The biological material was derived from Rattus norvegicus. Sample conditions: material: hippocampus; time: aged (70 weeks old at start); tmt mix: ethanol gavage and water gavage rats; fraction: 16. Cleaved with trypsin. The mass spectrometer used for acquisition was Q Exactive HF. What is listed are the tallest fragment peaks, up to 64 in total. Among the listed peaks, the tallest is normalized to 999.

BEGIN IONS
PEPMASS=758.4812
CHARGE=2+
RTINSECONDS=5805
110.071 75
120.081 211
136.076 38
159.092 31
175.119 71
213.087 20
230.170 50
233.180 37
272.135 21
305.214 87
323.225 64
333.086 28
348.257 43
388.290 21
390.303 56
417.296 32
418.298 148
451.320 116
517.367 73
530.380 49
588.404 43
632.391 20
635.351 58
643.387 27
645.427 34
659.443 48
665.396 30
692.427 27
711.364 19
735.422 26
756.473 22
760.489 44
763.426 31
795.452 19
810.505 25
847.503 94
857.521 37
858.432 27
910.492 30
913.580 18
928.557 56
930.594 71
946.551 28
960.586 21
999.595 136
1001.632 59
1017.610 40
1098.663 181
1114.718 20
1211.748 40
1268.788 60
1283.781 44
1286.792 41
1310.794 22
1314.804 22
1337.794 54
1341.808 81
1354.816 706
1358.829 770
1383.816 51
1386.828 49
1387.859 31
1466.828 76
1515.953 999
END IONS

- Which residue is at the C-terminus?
  Arginine, symbol R.

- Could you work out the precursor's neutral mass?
  In daltons, 1514.948, from (m/z − 1.00728) × 2.

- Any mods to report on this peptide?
  Yes, it bears a TMTpro tag on the N-terminus.

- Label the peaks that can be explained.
  y1 at 175.119, y2-NH3 at 272.135, intact tag at 305.214, a1 at 390.303, b1 at 418.298, b2 at 517.367, b3 at 588.404, y6 at 643.387, b4 at 659.443, y7 at 756.473, b5 at 760.489, y8 at 857.521, y9 at 928.557, b7 at 930.594, y10 at 999.595, b8 at 1001.632, y11 at 1098.663, b9 at 1114.718, precursor at 1515.953

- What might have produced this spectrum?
  1) [+304.2071]-LVAATLGAILNR: 99%

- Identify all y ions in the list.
  y1, y6, y7, y8, y9, y10 and y11.

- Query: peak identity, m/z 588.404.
  m/z 588.404 is due to b3, that is, the first 3 residues (LVA), charge 1+.

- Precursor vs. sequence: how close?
  Calculated m/z 758.4807 implies an error of +0.6 ppm.

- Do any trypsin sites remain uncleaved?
  Zero missed sites.